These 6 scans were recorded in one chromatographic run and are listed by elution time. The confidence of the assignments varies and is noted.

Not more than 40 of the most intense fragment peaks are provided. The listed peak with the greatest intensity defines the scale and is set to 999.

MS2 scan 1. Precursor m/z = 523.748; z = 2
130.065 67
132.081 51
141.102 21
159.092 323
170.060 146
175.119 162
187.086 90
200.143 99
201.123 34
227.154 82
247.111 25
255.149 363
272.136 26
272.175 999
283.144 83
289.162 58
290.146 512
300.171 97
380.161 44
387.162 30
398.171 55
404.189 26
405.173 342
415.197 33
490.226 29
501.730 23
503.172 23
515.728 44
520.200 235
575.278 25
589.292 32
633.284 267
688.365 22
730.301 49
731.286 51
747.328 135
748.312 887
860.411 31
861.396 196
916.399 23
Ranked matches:
* WINLDN[+0.9840]N[+0.9840]R (prob. 99%)
Interpreted peaks:
175.119,y1
290.146,y2
405.173,y3
520.200,y4
633.284,y5
747.328,y6
860.411,y7
300.171,b2
272.136,y2-H2O
387.162,y3-H2O
503.172,y4-NH3
730.301,y6-NH3
272.175,a2
159.092,Imm-W

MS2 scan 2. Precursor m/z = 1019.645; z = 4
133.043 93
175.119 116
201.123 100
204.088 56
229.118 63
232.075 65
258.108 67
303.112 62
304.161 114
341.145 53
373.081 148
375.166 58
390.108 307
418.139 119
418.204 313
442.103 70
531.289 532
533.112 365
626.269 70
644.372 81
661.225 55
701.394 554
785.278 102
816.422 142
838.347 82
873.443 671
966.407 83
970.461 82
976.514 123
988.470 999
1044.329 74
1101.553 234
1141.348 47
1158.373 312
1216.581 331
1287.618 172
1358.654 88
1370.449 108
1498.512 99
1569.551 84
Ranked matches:
* C[+39.9949]DNC[+57.0215]PYNHNPDQADTDNNGEGDAC[+57.0215]AADIDGDGILNER (prob. 70%)
Interpreted peaks:
175.119,y1
304.161,y2
418.204,y3
531.289,y4
644.372,y5
701.394,y6
816.422,y7
873.443,y8
988.470,y9
1101.553,y10
1216.581,y11
1287.618,y12
1358.654,y13
373.081,b3
533.112,b4
1044.329,b8
1158.373,b9
1370.449,b11
1498.512,b12
1569.551,b13
785.278,b13 2+
970.461,y9-H2O
1141.348,b9-NH3
201.123,internal DI-CO
229.118,internal DI
232.075,internal AC[+57.0215]
258.108,internal AAD
303.112,internal AC[+57.0215]A
341.145,internal PDQ
375.166,internal PYN
390.108,internal DNC[+57.0215]
418.139,internal DAC[+57.0215]A
626.269,internal PYNHN
133.043,Imm-C(cam)

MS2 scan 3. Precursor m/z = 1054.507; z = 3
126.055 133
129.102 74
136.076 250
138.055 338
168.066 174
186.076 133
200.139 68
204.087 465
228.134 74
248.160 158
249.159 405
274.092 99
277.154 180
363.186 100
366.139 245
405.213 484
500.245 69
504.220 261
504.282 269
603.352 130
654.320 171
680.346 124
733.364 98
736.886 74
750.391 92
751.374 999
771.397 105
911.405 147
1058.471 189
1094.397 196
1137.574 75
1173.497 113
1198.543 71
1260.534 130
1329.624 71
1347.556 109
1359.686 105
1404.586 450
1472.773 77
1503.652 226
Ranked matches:
* YIQVVYLHN[+0.9840]NNISVVGSSDFC[+57.0215]PPGHN[+0.9840]TK (prob. 40%)
* YIQVVYLHNNN[+0.9840]ISVVGSSDFC[+57.0215]PPGHN[+0.9840]TK (prob. 35%)
* YIQVVYLHNN[+0.9840]NISVVGSSDFC[+57.0215]PPGHN[+0.9840]TK (prob. 20%)
Interpreted peaks under the best match:
248.160,y2
363.186,y3
500.245,y4
654.320,y6
751.374,y7
911.405,y8
1058.471,y9
1173.497,y10
1260.534,y11
1347.556,y12
1404.586,y13
1503.652,y14
1198.543,y22 2+
1329.624,y24 2+
277.154,b2
405.213,b3
504.282,b4
603.352,b5
680.346,b11 2+
736.886,b12 2+
129.102,y1-H2O
733.364,y7-H2O
771.397,b13-H2O 2+
249.159,a2
200.139,internal QV-CO
228.134,internal QV
504.220,internal PPGHN[+0.9840]
136.076,Imm-Y

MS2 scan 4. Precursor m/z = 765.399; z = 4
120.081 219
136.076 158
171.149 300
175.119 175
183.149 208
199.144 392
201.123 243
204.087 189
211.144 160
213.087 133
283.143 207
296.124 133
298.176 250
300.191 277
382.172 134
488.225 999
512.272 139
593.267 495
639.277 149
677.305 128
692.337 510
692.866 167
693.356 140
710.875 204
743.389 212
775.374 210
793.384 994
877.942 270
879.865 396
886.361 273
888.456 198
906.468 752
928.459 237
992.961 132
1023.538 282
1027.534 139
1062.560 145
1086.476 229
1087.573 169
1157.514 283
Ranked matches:
* VVTPLSPPTNLHLEANPDTGVLTVSW[+15.9949]ER (prob. 40%)
Interpreted peaks:
175.119,y1
593.267,y4
692.337,y5
793.384,y6
906.468,y7
1062.560,y9
199.144,b2
300.191,b3
1027.534,b20 2+
488.225,y3-H2O
775.374,y6-H2O
888.456,y7-H2O
171.149,a2
183.149,internal PL-CO
201.123,internal VT
211.144,internal PL
213.087,internal PD
298.176,internal VTP

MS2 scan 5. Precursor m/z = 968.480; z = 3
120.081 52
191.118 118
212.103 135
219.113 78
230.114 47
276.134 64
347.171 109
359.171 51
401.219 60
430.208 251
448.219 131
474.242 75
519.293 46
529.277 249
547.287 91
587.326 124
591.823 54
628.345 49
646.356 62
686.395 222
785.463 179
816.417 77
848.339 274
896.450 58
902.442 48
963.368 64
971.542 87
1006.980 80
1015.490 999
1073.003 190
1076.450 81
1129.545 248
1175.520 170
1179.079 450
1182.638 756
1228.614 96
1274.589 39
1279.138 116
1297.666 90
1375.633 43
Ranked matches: no peptide assigned

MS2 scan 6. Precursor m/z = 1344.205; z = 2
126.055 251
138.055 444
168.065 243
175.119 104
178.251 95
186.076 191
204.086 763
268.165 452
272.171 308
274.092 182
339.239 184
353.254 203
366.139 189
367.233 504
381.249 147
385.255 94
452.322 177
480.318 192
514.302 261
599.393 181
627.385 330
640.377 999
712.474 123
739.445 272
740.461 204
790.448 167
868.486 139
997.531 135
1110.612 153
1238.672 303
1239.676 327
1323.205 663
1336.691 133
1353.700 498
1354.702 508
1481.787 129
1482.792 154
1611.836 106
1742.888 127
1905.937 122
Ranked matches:
* LPGLVFLYM[+15.9949]EK[+27.9949]NQLEEVPSALPR (prob. 85%)
Interpreted peaks:
175.119,y1
272.171,y2
385.255,y3
640.377,y6
739.445,y7
868.486,y8
997.531,y9
1110.612,y10
1238.672,y11
268.165,b3
381.249,b4
480.318,b5
627.385,b6
353.254,a4
452.322,a5
599.393,a6
367.233,internal PGLV
514.302,internal PGLVF
1239.676,y11 13C

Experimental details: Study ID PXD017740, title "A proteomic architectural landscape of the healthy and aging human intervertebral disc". Sample species: Homo sapiens. Experimental condition: material: intervertebral disc; extract: 4M guanidine hydrochloride extract, tryptic peptides; fraction: high pH reversed-phase fraction 2. The peptides result from digestion with trypsin. Mass spectrometer Orbitrap Fusion Lumos, fragmentation HCD.